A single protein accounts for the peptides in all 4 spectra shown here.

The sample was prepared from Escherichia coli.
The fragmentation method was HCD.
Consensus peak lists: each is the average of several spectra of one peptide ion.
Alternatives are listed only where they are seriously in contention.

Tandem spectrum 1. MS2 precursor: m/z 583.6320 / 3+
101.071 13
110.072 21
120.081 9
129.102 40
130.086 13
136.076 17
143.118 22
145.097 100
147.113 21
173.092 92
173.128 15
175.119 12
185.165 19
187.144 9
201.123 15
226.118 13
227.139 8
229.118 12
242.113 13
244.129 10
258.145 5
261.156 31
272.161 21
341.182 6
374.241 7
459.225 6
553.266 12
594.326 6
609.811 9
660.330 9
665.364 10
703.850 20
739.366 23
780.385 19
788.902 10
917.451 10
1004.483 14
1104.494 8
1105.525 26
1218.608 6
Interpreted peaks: {"y1": 147.113, "y2": 261.156, "y3": 374.241, "y5": 594.326, "y6": 665.364, "y7": 780.385, "y8": 917.451, "y8 2+": 459.225, "y9": 1004.483, "y10": 1105.525, "y10 2+": 553.266, "y11": 1218.608, "y11 2+": 609.811, "y12 2+": 660.330, "y13 2+": 703.850, "y14 2+": 739.366, "y15 2+": 788.902, "b2": 173.092, "b3": 272.161, "y1-H2O": 129.102, "y1-NH3": 130.086, "y2-NH3": 244.129, "a2": 145.097, "int. VAS": 258.145, "imm. H": 110.072, "imm. Y": 136.076}
Interpretation: TAVASTITSHDAGYINK
Confidence in the match: 0.99

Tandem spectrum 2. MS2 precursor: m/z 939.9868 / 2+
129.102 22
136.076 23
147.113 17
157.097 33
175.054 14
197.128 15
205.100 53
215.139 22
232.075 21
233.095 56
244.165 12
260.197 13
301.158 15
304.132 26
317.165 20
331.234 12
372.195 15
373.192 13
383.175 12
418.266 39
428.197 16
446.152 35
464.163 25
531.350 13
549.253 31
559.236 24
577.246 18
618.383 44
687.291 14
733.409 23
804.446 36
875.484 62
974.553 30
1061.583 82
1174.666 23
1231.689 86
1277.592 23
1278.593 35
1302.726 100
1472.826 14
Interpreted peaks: {"y1": 147.113, "y2": 260.197, "y3": 331.234, "y4": 418.266, "y5": 531.350, "y6": 618.383, "y7": 733.409, "y8": 804.446, "y9": 875.484, "y10": 974.553, "y11": 1061.583, "y12": 1174.666, "y13": 1231.689, "y14": 1302.726, "y16": 1472.826, "b2": 233.095, "b3": 304.132, "b5": 464.163, "b6": 577.246, "y1-H2O": 129.102, "b5-H2O": 446.152, "b6-H2O": 559.236, "b8-H2O": 687.291, "a2": 205.100, "a6": 549.253, "int. AC": 175.054, "int. ACG": 232.075}
Interpretation: TMACGIAGLSVAADSLSAIK
Confidence in the match: 0.99

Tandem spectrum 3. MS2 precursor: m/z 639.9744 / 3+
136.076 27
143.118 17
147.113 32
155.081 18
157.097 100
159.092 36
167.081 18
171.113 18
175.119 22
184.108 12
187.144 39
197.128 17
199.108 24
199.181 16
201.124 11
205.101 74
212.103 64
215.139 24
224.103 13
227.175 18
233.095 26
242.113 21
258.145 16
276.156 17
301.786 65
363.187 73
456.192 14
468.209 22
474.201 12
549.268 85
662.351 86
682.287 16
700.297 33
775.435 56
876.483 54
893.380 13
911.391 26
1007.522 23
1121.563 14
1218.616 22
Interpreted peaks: {"y1": 147.113, "y2": 276.156, "y3": 363.187, "y4": 549.268, "y5": 662.351, "y6": 775.435, "y7": 876.483, "y8": 1007.522, "y9": 1121.563, "y10": 1218.616, "b2": 233.095, "b5": 474.201, "b7": 700.297, "b9": 911.391, "y2-H2O": 258.145, "b5-H2O": 456.192, "b7-H2O": 682.287, "b9-H2O": 893.380, "a2": 205.101, "int. GP": 155.081, "int. PN-CO": 184.108, "int. TI-CO": 187.144, "int. TI-H2O": 197.128, "int. IL-CO": 199.181, "int. PN": 212.103, "int. TI": 215.139, "int. GPS-H2O": 224.103, "int. IL": 227.175, "int. GPS": 242.113, "imm. W": 159.092}
Interpretation: TMGPSPEPNMTILWSEK
Confidence in the match: 0.99

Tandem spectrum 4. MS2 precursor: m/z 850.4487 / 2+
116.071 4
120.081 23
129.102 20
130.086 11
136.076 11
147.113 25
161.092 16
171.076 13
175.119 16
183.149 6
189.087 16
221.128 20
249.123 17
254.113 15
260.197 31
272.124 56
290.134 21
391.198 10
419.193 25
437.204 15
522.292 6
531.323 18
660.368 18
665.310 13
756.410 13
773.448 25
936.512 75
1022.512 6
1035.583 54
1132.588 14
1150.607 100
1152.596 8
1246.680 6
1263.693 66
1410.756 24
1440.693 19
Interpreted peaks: {"y1": 147.113, "y2": 260.197, "y4": 531.323, "y5": 660.368, "y6": 773.448, "y7": 936.512, "y8": 1035.583, "y9": 1150.607, "y10": 1263.693, "y11": 1410.756, "y12 2+": 756.410, "b2": 189.087, "b3": 290.134, "b4": 437.204, "b6": 665.310, "b12": 1440.693, "y1-H2O": 129.102, "y1-NH3": 130.086, "y9-H2O": 1132.588, "y10-NH3": 1246.680, "b2-H2O": 171.076, "b3-H2O": 272.124, "b4-H2O": 419.193, "b9-H2O": 1022.512, "a2": 161.092, "int. TF-CO": 221.128, "int. TF": 249.123, "imm. F": 120.081, "imm. Y": 136.076}
Interpretation: TSTFLDVYIERDLK
Confidence in the match: 0.99

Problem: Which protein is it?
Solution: Formate acetyltransferase 1 (pflB, P09373).

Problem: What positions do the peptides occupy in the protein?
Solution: TAVASTITSHDAGYINK (76-92), TSTFLDVYIERDLK (280-293), TMGPSPEPNMTILWSEK (363-379), TMACGIAGLSVAADSLSAIK (522-541).

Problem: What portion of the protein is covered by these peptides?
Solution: 9%, that is 68 of 760 residues.